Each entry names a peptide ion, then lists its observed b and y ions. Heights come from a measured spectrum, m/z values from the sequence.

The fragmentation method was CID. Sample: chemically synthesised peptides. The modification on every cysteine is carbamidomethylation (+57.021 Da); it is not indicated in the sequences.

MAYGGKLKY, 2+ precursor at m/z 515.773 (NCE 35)
182.08 8.8 y1+
203.08 23.0 b2+
276.18 0.1 y4++
304.65 0.2 b6++
304.69 0.2 y5++
310.18 6.7 y2+
333.20 1.5 y6++
361.19 0.1 b7++
366.15 16.2 b3+
414.73 100.0 y7++
423.17 5.7 b4+
423.26 5.7 y3+
425.24 21.3 b8++
450.25 25.6 y8++
480.19 1.3 b5+
551.36 1.8 y4+
608.29 15.2 b6+
608.38 15.2 y5+
665.40 49.6 y6+
721.37 13.7 b7+
828.46 66.4 y7+
849.47 19.4 b8+
899.50 16.4 y8+

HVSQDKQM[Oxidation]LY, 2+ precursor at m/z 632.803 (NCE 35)
182.08 1.0 y1+
237.13 48.2 b2+
284.13 1.9 b5++
295.17 5.9 y2+
324.17 3.1 b3+
348.18 1.4 b6++
349.68 0.7 y5++
407.19 0.9 y6++
412.21 1.8 b7++
442.20 5.9 y3+
452.23 27.9 b4+
471.22 1.5 y7++
485.72 30.0 b8++
542.27 100.0 b9++
564.27 8.3 y9++
567.25 23.1 b5+
570.26 6.8 y4+
695.35 12.5 b6+
698.35 11.4 y5+
813.38 5.7 y6+
823.41 6.6 b7+
941.44 3.9 y7+
970.44 5.9 b8+
1028.47 94.5 y8+
1083.53 1.4 b9+
1127.54 9.3 y9+

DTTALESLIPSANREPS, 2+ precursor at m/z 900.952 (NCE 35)
318.13 0.1 b3+
332.15 0.4 y3+
389.17 0.2 b4+
429.21 0.2 y8++
488.25 1.0 y4+
502.25 0.9 b5+
542.29 0.1 y10++
602.29 3.5 y5+
631.29 2.5 b6+
650.33 0.1 y12++
673.33 1.4 y6+
706.87 0.2 y13++
718.33 1.6 b7+
735.38 0.4 b14++
742.39 0.5 y14++
760.36 1.6 y7+
792.92 0.5 y15++
799.90 2.3 b15++
831.41 11.7 b8+
843.44 0.7 y16++
848.43 1.3 b16++
857.41 100.0 y8+
944.49 36.5 b9+
970.50 16.6 y9+
1041.55 1.1 b10+
1083.58 1.9 y10+
1128.58 0.4 b11+
1170.61 4.0 y11+
1199.62 1.5 b12+
1299.65 1.7 y12+
1313.66 0.6 b13+
1412.74 0.4 y13+
1469.76 1.4 b14+
1483.78 0.1 y14+
1598.80 7.9 b15+
1685.87 0.1 y16+